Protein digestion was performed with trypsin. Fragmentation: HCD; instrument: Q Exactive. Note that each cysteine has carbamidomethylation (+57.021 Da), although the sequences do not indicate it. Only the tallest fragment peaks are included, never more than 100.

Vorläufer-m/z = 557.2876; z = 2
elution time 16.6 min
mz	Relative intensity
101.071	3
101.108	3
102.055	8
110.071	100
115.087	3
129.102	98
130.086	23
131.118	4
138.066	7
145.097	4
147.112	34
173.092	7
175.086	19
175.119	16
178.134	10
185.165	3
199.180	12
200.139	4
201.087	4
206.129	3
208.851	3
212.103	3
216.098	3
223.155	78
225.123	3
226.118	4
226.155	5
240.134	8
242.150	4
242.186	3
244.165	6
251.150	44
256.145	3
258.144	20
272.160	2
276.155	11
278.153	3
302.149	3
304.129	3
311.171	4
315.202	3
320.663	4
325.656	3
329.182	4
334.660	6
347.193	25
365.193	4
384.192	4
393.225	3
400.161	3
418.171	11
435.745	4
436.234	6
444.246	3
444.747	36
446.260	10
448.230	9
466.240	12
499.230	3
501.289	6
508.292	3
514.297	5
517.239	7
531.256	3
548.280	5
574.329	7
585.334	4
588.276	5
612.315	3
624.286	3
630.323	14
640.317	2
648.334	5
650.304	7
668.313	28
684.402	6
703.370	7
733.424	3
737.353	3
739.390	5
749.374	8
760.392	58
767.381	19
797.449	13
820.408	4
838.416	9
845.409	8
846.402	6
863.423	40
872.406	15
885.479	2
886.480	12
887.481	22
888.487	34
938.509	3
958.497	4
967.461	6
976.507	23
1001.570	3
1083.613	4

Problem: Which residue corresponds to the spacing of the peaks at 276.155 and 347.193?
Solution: The gap equals 71.038 and corresponds to alanine (A), which has a residue mass of 71.037.

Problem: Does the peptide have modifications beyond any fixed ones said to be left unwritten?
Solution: Yes - oxidation on W5.

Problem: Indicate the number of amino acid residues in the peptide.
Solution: A total of 9 residues.

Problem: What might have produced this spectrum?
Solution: HINTW[+15.9949]VAEK
Probability: 90%

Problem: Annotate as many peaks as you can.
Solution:
- 147.112: y_1
- 276.155: y_2
- 347.193: y_3
- 446.260: y_4
- 648.334: y_5
- 749.374: y_6
- 863.423: y_7
- 976.507: y_8
- 251.150: b_2
- 365.193: b_3
- 466.240: b_4
- 668.313: b_5
- 334.660: b_5 2+
- 767.381: b_6
- 384.192: b_6 2+
- 838.416: b_7
- 967.461: b_8
- 129.102: y_1-H2O
- 130.086: y_1-NH3
- 258.144: y_2-H2O
- 329.182: y_3-H2O
- 630.323: y_5-H2O
- 845.409: y_7-H2O
- 846.402: y_7-NH3
- 958.497: y_8-H2O
- 448.230: b_4-H2O
- 650.304: b_5-H2O
- 325.656: b_5-H2O 2+
- 820.408: b_7-H2O
- 223.155: a_2
- 640.317: a_5
- 739.390: a_6
- 548.280: parent-H2O 2+
- 173.092: internal-AE-CO
- 201.087: internal-AE
- 216.098: internal-NT
- 302.149: internal-W[+15.9949]V
- 304.129: internal-TW[+15.9949]
- 400.161: internal-NTW[+15.9949]-H2O
- 418.171: internal-NTW[+15.9949]
- 517.239: internal-NTW[+15.9949]V
- 531.256: internal-INTW[+15.9949]
- 101.108: Imm-K
- 102.055: Imm-E
- 110.071: Imm-H